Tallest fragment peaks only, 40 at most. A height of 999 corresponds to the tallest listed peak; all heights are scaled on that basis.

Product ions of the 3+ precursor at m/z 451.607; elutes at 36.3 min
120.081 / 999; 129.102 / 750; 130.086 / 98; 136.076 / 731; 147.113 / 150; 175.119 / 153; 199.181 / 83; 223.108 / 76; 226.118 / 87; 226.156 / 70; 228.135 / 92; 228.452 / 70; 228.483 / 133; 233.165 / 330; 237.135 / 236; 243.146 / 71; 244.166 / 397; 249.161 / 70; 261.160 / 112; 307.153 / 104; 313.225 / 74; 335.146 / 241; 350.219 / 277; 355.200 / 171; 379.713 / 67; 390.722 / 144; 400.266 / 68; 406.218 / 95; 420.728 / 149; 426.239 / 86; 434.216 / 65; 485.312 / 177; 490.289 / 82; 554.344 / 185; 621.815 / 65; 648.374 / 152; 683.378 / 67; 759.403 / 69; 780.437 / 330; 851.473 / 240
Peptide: FLIKAPEGPPRK
Match probability: 98%
Modifications: none | Molecular formula: C64H105N17O15 | Theoretical neutral mass: 1351.7976 Da | Bonds covered: 9 of 11 | Neutral mass: 1351.799 Da | Stretches of unproven order: F1-L2, P10-R11
Identified fragments:
120.081 / 999 = immonium F; 129.102 / 750 = y1-H2O; 130.086 / 98 = y1-NH3; 136.076 / 731 = ?; 147.113 / 150 = y1; 175.119 / 153 = ?; 199.181 / 83 = ?; 223.108 / 76 = ?; 226.118 / 87 = ?; 226.156 / 70 = ?; 228.135 / 92 = ?; 228.452 / 70 = ?; 228.483 / 133 = ?; 233.165 / 330 = a2; 237.135 / 236 = ?; 243.146 / 71 = b2-H2O; 244.166 / 397 = ?; 249.161 / 70 = y4^2+; 261.160 / 112 = b2; 307.153 / 104 = ?; 313.225 / 74 = internal IKA; 335.146 / 241 = ?; 350.219 / 277 = ?; 355.200 / 171 = ?; 379.713 / 67 = ?; 390.722 / 144 = y7^2+; 400.266 / 68 = y3; 406.218 / 95 = ?; 420.728 / 149 = ?; 426.239 / 86 = y8^2+; 434.216 / 65 = ?; 485.312 / 177 = b4-NH3; 490.289 / 82 = y9^2+; 554.344 / 185 = y5; 621.815 / 65 = ?; 648.374 / 152 = ?; 683.378 / 67 = y6; 759.403 / 69 = ?; 780.437 / 330 = y7; 851.473 / 240 = y8

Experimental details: organism=Homo sapiens. Protease for the digest: trypsin. Instrument and fragmentation method: Orbitrap Exploris 480, HCD.